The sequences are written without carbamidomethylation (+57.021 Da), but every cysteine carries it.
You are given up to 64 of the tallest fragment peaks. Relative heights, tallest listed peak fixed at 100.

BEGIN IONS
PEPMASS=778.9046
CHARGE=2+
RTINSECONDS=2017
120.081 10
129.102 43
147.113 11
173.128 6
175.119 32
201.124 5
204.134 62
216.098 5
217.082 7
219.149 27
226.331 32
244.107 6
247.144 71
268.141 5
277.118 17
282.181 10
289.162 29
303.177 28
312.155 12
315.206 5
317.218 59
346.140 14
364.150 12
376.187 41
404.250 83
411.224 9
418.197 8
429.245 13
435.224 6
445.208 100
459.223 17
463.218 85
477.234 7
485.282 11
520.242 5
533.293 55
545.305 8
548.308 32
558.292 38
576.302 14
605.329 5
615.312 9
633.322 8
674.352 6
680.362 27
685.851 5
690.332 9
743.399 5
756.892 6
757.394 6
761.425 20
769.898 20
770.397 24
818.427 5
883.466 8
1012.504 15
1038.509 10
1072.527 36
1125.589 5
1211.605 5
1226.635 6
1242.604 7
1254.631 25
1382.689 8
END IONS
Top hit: LSQRPTAEELEQR 0.99
Calculated monoisotopic mass: 1555.7954 Da; Precursor error: -0.5 ppm; Precursor neutral mass: 1555.795 Da
Fragment ions:
| m/z | ion |
|---|---|
| 175.119 | y1+ |
| 303.177 | y2+ |
| 545.305 | y4+ |
| 674.352 | y5+ |
| 1072.527 | y9+ |
| 201.124 | b2+ |
| 485.282 | b4+ |
| 883.466 | b8+ |
| 1012.504 | b9+ |
| 1125.589 | b10+ |
| 1254.631 | b11+ |
| 1382.689 | b12+ |
| 1211.605 | y10-NH3+ |
| 312.155 | b3-NH3+ |
| 173.128 | a2+ |
| 1226.635 | a11+ |
| 769.898 | prec-H2O++ |
| 770.397 | prec-NH3++ |

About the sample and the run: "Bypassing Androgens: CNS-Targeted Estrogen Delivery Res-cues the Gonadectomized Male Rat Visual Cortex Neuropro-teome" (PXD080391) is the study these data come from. The sample was taken from Rattus norvegicus. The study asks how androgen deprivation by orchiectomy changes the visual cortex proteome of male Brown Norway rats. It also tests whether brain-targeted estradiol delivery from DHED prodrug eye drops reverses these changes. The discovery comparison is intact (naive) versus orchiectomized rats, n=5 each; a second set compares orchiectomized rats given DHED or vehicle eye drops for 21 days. Experimental condition: strain: Brown Norway; material: visual cortex. The protease used was trypsin. Instrument used: Orbitrap Exploris 480.